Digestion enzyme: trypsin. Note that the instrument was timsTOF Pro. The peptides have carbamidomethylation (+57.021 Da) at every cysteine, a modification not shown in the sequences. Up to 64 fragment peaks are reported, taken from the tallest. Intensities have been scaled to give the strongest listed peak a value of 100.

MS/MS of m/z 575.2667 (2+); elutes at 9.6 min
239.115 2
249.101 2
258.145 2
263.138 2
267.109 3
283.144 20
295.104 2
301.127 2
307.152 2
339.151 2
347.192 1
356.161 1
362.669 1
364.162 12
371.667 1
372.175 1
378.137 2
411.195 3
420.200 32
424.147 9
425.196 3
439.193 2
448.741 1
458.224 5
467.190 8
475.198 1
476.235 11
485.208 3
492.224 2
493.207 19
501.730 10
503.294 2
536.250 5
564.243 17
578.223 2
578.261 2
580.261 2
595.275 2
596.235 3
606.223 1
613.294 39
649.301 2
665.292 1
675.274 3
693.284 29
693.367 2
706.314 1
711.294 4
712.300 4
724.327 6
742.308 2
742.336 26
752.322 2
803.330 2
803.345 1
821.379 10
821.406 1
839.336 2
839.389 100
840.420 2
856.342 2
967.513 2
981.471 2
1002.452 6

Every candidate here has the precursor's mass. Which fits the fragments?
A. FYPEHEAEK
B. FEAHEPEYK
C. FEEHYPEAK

Select A (FYPEHEAEK). Matched b and y ions: 10 for A, 4 for B and 4 for C.

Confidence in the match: 0.99
Peak labels:
mz,ion
347.192,y3
476.235,y4
613.294,y5
307.152,y5^2+
742.336,y6
839.389,y7
420.200,y7^2+
1002.452,y8
501.730,y8^2+
803.330,b6
258.145,y2-H2O
458.224,y4-H2O
724.327,y6-H2O
362.669,y6-H2O^2+
821.379,y7-H2O
411.195,y7-H2O^2+
493.207,b8-H2O^2+
283.144,a2
239.115,EH-CO internal
267.109,EH internal
364.162,PEH internal
467.190,EHEA internal
564.243,PEHEA internal
693.284,PEHEAE internal